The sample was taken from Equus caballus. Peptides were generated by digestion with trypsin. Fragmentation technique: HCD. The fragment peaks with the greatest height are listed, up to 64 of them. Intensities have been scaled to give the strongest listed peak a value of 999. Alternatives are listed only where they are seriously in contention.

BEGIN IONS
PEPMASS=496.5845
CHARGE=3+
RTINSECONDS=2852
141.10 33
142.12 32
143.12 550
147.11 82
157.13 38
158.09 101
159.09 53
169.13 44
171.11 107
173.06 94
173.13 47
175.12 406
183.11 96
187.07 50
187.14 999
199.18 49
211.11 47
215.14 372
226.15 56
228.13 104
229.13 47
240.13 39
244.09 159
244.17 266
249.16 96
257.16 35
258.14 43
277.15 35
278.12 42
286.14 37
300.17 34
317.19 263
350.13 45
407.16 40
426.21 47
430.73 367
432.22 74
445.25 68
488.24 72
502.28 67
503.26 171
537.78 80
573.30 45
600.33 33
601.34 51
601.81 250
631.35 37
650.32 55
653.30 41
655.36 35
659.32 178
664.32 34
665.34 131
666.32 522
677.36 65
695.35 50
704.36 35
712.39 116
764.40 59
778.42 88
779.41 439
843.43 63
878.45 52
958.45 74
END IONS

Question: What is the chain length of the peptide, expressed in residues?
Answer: Residue count: 16.

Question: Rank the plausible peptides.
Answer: GLDGAVDMGARGAAAR 99%

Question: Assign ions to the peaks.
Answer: [(175.12, "y1"), (317.19, "y3"), (445.25, "y5"), (430.73, "y9(2+)"), (488.24, "y10(2+)"), (537.78, "y11(2+)"), (573.30, "y12(2+)"), (601.81, "y13(2+)"), (659.32, "y14(2+)"), (171.11, "b2"), (286.14, "b3"), (158.09, "y1-17"), (300.17, "y3-17"), (655.36, "y7-17"), (712.39, "y8-17"), (843.43, "y9-17"), (958.45, "y10-17"), (650.32, "y14-18(2+)"), (143.12, "a2"), (258.14, "a3"), (228.13, "int. GAV"), (244.09, "int. DGA")]

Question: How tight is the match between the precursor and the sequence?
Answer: From the calculated m/z, 496.5843, an error of +0.4 ppm follows.

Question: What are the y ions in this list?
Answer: y1, y3, y5, y9, y10, y11, y12, y13 and y14.

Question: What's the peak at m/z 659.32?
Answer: m/z 659.32 is identified as y14(2+), representing the last 14 residues (DGAVDMGARGAAAR), charge 2+.

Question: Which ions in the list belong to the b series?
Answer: b2 and b3.